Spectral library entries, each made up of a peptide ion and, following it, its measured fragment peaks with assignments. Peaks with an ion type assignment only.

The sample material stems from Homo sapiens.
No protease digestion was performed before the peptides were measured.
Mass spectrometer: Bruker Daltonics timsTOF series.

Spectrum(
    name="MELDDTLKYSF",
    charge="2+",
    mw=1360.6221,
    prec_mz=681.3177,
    masses=[233.089, 261.084, 544.271, 604.221, 657.359, 705.272, 758.399, 873.428, 988.459, 1101.543, 1109.524],
    heights=[120, 186, 240, 153, 283, 275, 185, 259, 480, 999, 180],
    label=["a2", "b2", "y4", "b5", "y5", "b6", "y6", "y7", "y8", "y9", "b9"]
)
P(correct): 0.99

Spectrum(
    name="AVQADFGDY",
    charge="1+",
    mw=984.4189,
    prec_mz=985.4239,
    masses=[299.162, 315.130, 334.137, 370.208, 435.145, 462.189, 467.221, 485.232, 501.193, 616.224, 632.303, 669.252, 687.250, 689.317, 797.314, 804.351, 815.312, 967.407],
    heights=[399, 411, 155, 186, 401, 179, 155, 999, 346, 196, 423, 152, 332, 208, 166, 327, 378, 270],
    label=["b3", "internal QAD", "internal ADF", "b4", "internal DFGD", "internal QADF", "b5-H2O", "b5", "y4", "y5", "b6", "y6-H2O", "y6", "b7", "y7-H2O", "b8", "y7", "precursor-H2O"]
)
P(correct): 0.99

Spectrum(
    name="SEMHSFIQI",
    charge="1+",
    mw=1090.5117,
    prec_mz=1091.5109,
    masses=[457.186, 485.178, 503.204, 544.218, 554.200, 572.209, 691.279, 701.265, 719.274, 744.397, 804.370, 814.356, 832.360, 875.438, 943.395, 960.420],
    heights=[51, 400, 132, 169, 111, 437, 145, 377, 387, 210, 81, 50, 999, 126, 58, 592],
    label=["a4", "b4", "internal MHSF", "a5", "b5-H2O", "b5", "a6", "b6-H2O", "b6", "y6", "a7", "b7-H2O", "b7", "y7", "b8-NH3", "b8"]
)
P(correct): 0.99

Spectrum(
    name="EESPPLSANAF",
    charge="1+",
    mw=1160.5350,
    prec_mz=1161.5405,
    masses=[395.218, 635.297, 653.314, 719.378, 740.333, 811.380, 816.417, 903.446, 925.415, 979.451, 996.451, 1143.511],
    heights=[84, 69, 120, 86, 381, 309, 999, 242, 111, 144, 166, 198],
    label=["internal SPPL", "b6-H2O", "b6", "y7", "b7", "b8", "y8", "y9", "b9", "b10-NH3", "b10", "precursor-H2O"]
)
P(correct): 0.99

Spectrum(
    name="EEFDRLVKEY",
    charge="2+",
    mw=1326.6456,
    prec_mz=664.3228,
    masses=[439.212, 535.281, 659.271, 790.370, 807.456, 861.448, 871.435, 889.439, 999.513, 1017.529, 1069.562, 1128.558, 1146.570, 1327.642],
    heights=[66, 17, 21, 19, 20, 19, 23, 91, 25, 66, 24, 90, 226, 999],
    label=["y3", "y8++", "b5-H2O", "b6", "y6", "a7", "b7-H2O", "b7", "b8-H2O", "b8", "y8", "b9-H2O", "b9", "precursor"]
)
P(correct): 0.99